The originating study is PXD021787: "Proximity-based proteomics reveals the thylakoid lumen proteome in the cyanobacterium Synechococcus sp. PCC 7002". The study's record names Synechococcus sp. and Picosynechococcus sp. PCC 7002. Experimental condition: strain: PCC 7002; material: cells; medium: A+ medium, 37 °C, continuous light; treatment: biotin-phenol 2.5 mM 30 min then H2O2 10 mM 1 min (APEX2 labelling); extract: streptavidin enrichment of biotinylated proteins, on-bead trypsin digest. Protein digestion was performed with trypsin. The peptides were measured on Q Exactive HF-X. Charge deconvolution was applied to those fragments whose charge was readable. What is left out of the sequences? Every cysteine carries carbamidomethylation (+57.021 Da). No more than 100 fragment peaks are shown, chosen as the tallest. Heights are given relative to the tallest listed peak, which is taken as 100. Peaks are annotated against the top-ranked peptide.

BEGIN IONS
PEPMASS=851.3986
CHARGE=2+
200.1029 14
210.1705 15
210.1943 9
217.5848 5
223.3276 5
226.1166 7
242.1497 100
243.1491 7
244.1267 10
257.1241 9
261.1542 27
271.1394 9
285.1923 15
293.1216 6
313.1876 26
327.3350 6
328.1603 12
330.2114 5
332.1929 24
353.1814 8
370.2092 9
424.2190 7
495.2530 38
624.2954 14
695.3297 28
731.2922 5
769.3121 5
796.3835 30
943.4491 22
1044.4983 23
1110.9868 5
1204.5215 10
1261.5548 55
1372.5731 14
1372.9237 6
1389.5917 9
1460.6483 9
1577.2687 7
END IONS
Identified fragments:
200.1029  internal-AQ
242.1497  b3
244.1267  y2-NH3
257.1241  internal-AQG
261.1542  y2
271.1394  internal-AAQ
285.1923  a4
313.1876  b4
328.1603  internal-AAQG
332.1929  y3
424.2190  b5-NH3
495.2530  y4
624.2954  y5
695.3297  y6
796.3835  y7
943.4491  y8
1044.4983  y9
1204.5215  y10
1261.5548  y11
1372.5731  y12-NH3
1389.5917  y12
1460.6483  y13
Top hit: GLAAQGCTFTAEYANK
Confidence in the match: secure
Mods: only the fixed ones | Formula: C73H112N20O25S | Error: -0.1 ppm | Explained intensity: 82% | Cleavages seen: 12 of 15 | Residues the ladder does not order: G1-A3, N15-K16